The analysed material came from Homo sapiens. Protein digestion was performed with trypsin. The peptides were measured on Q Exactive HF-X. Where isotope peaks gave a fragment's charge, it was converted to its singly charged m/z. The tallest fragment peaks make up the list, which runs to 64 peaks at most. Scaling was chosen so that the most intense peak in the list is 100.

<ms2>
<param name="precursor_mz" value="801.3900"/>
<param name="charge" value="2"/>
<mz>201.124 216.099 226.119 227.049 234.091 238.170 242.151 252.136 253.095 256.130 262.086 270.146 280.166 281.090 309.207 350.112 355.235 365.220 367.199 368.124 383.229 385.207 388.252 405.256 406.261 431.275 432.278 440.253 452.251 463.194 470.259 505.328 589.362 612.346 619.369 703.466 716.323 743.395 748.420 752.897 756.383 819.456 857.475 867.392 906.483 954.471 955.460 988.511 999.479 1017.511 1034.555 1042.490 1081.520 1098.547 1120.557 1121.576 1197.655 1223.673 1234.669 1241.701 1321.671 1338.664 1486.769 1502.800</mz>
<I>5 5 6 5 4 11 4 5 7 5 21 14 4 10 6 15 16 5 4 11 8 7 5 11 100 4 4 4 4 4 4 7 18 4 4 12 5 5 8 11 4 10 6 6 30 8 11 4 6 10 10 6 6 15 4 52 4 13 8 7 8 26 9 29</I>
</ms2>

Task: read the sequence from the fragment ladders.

Precursor neutral mass is 1600.765 Da (m/z 801.3900, charge state 2+).

Start at 19.018 (water plus a proton) and follow the y series from the C-terminus:
y? 238.170: +219.152 = unidentified residues
y? 309.207: +71.037 = A
y? 406.261: +97.054 = P
y? 505.328: +99.067 = V
y? 619.369: +114.041 = N
y? 748.420: +129.051 = E
y? 819.456: +71.036 = A
y? 906.483: +87.027 = S
y? 1034.555: +128.072 = Q
y? 1121.576: +87.021 = S
y? 1234.669: +113.093 = L/I
Taking the last y ion from MH+ leaves 367.10 = unidentified residues

b ladder from the N-terminus, baseline proton = 1.007:
b? 281.090: +280.083 = unidentified residues
b? 368.124: +87.034 = S

Sequence with mass gaps: [280.083 Da]SLSQSAENVPA[219.152 Da]. Read L as L or I.

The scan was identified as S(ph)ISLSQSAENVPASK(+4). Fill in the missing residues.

The gap of 280.083 is S(ph)I, calculated 280.082.
The gap of 219.152 is SK(+4), calculated 219.152.
Calculated mass 1600.765 Da; observed 1600.765 Da.

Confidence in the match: very likely, 95%
Annotation:
  238.170 y2
  309.207 y3
  406.261 y4
  505.328 y5
  619.369 y6
  748.420 y7
  819.456 y8
  906.483 y9
  1034.555 y10
  1121.576 y11
  1234.669 y12
  1321.671 y13
  281.090 b2
  368.124 b3
  388.252 y4-H2O
  1017.511 y10-NH3
  270.146 b3-H3PO4
  350.112 b3-H2O
  383.229 b4-H3PO4
  463.194 b4-H2O
  470.259 b5-H3PO4
  756.383 b8-H3PO4
  999.479 b10-H3PO4
  1098.547 b11-H3PO4
  253.095 a2
  201.124 int(IS)
  216.099 int(SQ)
  256.130 int(PAS)